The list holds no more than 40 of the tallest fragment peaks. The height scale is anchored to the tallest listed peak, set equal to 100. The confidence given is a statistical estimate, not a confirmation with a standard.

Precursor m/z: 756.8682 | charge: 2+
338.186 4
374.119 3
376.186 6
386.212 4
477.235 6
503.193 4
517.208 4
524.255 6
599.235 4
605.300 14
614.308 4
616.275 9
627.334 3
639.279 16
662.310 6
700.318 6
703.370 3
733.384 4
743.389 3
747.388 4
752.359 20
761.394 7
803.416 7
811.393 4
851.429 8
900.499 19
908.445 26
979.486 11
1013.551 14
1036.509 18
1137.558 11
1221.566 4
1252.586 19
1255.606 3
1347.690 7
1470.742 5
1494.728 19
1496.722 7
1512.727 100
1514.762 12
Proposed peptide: FIDTGAGVIDADYR [confident, 99%]
Modifications: none
Chemical formula: C67H101N17O23
Calculated monoisotopic mass: 1511.7256 Da
Precursor mass error: -2.5 ppm
Matched intensity: 41%
Cleavages seen: 10 of 13
Precursor neutral mass: 1511.722 Da
Stretches of unproven order: F1-I2, A11-D12, Y13-R14
Interpreted peaks: 338.186 [y2]; 524.255 [y4]; 639.279 [y5]; 752.359 [y6]; 851.429 [y7]; 908.445 [y8]; 979.486 [y9]; 1036.509 [y10]; 1137.558 [y11]; 1252.586 [y12]; 376.186 [b3]; 477.235 [b4]; 605.300 [b6]; 662.310 [b7]; 761.394 [b8]

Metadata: Derived from Phytophthora nicotianae. Sample details: material: zoospore cell body membrane fraction; time: zoospore stage; medium: V8 liquid medium, then 2% water agar for 7 days, zoospores released in water; extract: membrane-enriched (Mem-PER), SDS-PAGE gel band in-gel tryptic digest. Enzyme: trypsin. The mass spectrometer used for acquisition was timsTOF Pro.